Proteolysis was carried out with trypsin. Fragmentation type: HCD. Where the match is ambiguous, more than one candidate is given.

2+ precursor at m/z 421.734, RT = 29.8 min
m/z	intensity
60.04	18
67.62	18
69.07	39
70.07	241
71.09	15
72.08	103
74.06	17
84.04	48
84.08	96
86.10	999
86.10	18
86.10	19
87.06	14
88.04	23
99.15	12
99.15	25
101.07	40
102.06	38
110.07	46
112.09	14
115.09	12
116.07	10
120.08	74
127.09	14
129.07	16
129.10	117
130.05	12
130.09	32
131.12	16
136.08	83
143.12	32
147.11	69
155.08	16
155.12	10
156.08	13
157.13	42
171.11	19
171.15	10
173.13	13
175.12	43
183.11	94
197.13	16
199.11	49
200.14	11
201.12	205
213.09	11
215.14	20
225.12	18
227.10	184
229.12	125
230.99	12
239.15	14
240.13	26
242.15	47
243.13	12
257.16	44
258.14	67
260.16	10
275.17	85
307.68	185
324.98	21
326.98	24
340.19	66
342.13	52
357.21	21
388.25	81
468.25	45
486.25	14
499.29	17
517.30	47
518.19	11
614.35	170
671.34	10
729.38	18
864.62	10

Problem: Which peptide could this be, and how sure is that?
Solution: {"IDPEIQK": "probable, 90%", "LDPEIQK": "unlikely, 10%"}

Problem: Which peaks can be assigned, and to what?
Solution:
- imm P, 70.07
- imm E-H2O, 84.04
- imm K-NH3, 84.08
- imm L/I, 86.10
- imm D, 88.04
- imm Q, 101.07
- imm E, 102.06
- y1-H2O, 129.10
- y1-NH3, 130.09
- y1, 147.11
- internal PE-CO, 199.11
- a2, 201.12
- internal DP, 213.09
- internal EI-CO, 215.14
- internal EI-H2O, 225.12
- internal PE, 227.10
- b2, 229.12
- internal IQ, 242.15
- internal EI, 243.13
- y2-H2O, 257.16
- y2-NH3, 258.14
- y2, 275.17
- y5^2+, 307.68
- internal PEI, 340.19
- internal DPE, 342.13
- y3, 388.25
- internal PEIQ, 468.25
- y4-H2O, 499.29
- y4, 517.30
- y5, 614.35
- y6, 729.38